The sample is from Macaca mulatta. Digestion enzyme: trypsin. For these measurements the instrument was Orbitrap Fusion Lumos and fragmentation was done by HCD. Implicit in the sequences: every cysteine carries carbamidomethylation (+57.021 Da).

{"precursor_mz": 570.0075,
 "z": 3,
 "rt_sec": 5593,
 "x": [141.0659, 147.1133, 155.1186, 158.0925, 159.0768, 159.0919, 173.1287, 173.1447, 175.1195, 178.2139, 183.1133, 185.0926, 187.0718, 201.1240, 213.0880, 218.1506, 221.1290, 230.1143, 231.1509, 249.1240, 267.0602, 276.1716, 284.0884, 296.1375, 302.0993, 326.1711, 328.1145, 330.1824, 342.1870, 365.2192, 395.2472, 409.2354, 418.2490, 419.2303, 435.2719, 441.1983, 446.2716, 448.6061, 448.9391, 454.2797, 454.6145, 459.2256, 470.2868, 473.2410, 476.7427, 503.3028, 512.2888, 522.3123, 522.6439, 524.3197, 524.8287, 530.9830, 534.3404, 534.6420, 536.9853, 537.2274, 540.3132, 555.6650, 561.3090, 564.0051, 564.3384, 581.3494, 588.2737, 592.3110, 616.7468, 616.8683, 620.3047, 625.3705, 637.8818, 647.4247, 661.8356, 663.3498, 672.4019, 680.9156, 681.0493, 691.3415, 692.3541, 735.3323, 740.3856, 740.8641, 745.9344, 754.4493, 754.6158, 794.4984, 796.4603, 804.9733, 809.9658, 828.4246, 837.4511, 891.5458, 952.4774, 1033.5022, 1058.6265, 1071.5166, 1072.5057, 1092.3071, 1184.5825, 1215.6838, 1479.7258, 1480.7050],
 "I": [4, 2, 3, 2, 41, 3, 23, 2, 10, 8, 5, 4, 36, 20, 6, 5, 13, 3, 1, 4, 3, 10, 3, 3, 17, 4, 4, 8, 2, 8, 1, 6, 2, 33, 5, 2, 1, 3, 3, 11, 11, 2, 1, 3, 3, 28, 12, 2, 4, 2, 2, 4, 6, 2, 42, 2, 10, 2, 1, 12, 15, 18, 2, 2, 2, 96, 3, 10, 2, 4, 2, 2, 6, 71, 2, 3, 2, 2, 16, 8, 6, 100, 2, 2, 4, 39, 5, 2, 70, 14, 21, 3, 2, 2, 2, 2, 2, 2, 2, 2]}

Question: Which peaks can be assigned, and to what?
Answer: y1 175.1195 | y3 435.2719 | y4 534.3404 | y5 647.4247 | y6 794.4984 | y7 891.5458 | y9++ 581.3494 | y10++ 616.8683 | y11++ 680.9156 | y11+++ 454.2797 | y12++ 754.4493 | y12+++ 503.3028 | y13++ 804.9733 | y13+++ 536.9853 | b2 201.1240 | b7++ 409.2354 | y1-NH3 158.0925 | y3-NH3 418.2490 | y11-NH3++ 672.4019 | y12-NH3++ 745.9344 | y13-NH3++ 796.4603 | b2-H2O 183.1133 | b3-H2O 330.1824 | a2 173.1287 | parent-H2O+++ 564.0051 | internal TF-CO 221.1290 | internal TF 249.1240 | internal FK 276.1716 | internal ANR 342.1870 | internal KANR 470.2868 | y11+++ M+1 454.6145 | parent-H2O+++ M+1 564.3384

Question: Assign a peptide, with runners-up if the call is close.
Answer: VTFKANRPFLVFIR 99%
Likely co-fragmented peptide: DADPDIFFAK, charge 2, m/z 569.77; its peaks: y1 147.1133 | b2 187.0718 | y2 218.1506 | b3 302.0993 | y3 365.2192 | y4 512.2888 | y5 625.3705 | y7 837.4511 | y8 952.4774